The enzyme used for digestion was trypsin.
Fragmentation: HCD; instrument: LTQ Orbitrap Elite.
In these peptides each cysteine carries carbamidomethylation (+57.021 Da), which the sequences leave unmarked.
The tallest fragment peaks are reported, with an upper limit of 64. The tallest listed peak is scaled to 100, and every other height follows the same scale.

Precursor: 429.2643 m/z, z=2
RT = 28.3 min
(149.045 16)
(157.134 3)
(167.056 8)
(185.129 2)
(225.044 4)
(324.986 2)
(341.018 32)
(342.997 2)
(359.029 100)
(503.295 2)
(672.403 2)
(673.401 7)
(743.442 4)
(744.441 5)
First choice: LAGINITR
Confidence: 90%
Calculated monoisotopic mass: 856.5131 Da | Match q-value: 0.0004 | Measured neutral mass: 856.514 Da
Peak assignments:
157.134: a(2)
185.129: b(2)
503.295: y(4)
673.401: y(6)
744.441: y(7)